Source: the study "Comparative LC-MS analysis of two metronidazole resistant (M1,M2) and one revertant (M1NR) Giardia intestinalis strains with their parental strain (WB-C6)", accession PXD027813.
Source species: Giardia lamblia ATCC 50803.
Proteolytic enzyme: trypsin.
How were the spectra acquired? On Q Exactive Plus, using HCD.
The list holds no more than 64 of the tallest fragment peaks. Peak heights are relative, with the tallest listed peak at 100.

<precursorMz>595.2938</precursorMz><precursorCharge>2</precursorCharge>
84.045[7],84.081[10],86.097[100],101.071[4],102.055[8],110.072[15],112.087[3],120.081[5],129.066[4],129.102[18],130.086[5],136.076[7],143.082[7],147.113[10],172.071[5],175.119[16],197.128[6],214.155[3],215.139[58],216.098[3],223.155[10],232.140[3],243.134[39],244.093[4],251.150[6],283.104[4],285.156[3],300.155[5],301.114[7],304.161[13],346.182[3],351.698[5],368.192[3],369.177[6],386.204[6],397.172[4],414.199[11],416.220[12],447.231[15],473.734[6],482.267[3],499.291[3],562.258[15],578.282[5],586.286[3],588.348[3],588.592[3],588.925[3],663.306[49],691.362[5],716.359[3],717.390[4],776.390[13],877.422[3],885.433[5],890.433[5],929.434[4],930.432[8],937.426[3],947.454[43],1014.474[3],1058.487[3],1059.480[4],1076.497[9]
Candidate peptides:
1) IEGNITDTNGR 80%
2) LEGNITDTNGR 20%
These differ only by I and L, which have the same mass.
Measured neutral mass: 1188.573 Da
Matched peaks (first sequence):
- Imm-L/I, 86.10
- a2+, 215.14
- y6+, 663.31
- y9+, 947.45
- b2+, 243.13
- y1+, 175.12
- y4+, 447.23
- y5+, 562.26
- y7+, 776.39
- b4+, 414.20
- y10+, 1076.50
- y9-NH3+, 930.43
- Imm-E, 102.06
- internal-EGN, 301.11
- Imm-E-H2O, 84.05
- a4+, 386.20
- b3+, 300.16
- internal-GN, 172.07
- y8+, 890.43
- internal-EGN-H2O, 283.10
- y10-NH3+, 1059.48
- b4-NH3+, 397.17
- y10-H2O+, 1058.49
- internal-TN, 216.10
- internal-GNI, 285.16
- parent-H2O++, 586.29
- Imm-R-NH3, 112.09
- y3+, 346.18
- y2+, 232.14